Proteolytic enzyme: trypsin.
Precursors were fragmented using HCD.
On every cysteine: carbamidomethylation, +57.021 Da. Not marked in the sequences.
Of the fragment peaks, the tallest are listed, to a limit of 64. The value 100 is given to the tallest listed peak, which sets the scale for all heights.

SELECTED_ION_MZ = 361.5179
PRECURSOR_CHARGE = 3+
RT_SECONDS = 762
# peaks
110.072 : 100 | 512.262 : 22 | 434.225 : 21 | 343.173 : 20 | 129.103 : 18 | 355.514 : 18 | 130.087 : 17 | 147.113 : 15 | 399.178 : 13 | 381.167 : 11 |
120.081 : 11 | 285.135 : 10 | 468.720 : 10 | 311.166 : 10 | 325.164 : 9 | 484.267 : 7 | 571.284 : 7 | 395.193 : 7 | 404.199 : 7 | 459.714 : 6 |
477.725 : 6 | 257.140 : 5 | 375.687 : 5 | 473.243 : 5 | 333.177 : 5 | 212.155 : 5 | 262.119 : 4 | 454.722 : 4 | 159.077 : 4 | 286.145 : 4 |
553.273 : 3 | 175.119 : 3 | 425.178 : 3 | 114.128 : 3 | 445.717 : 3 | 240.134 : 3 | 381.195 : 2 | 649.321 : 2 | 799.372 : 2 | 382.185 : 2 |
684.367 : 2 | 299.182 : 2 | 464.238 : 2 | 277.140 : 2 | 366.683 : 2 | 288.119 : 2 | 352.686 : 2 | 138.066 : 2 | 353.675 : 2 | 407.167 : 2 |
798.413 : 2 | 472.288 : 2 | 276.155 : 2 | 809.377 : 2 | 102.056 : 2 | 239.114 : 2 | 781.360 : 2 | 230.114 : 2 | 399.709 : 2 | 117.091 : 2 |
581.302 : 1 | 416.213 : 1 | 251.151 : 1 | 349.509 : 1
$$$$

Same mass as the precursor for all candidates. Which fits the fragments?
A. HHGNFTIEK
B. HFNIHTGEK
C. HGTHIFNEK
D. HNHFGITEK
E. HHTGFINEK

B
b and y ions matched in the spectrum: 6 for A, 18 for B, 5 for C, 6 for D and 6 for E.

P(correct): 99%
Explained peaks:
147.113: y1
276.155: y2
333.177: y3
434.225: y4
571.284: y5
286.145: y5 2+
684.367: y6
798.413: y7
399.709: y7 2+
473.243: y8 2+
285.135: b2
399.178: b3
512.262: b4
649.321: b5
325.164: b5 2+
375.687: b6 2+
404.199: b7 2+
468.720: b8 2+
129.103: y1-H2O
130.087: y1-NH3
416.213: y4-H2O
553.273: y5-H2O
277.140: y5-H2O 2+
464.238: y8-H2O 2+
381.167: b3-H2O
366.683: b6-H2O 2+
395.193: b7-H2O 2+
459.714: b8-H2O 2+
257.140: a2
484.267: a4
355.514: parent-H2O 3+
159.077: internal TG
239.114: internal HT
251.151: internal IH
262.119: internal FN
288.119: internal TGE
425.178: internal HTGE
102.056: E immonium
110.072: H immonium
120.081: F immonium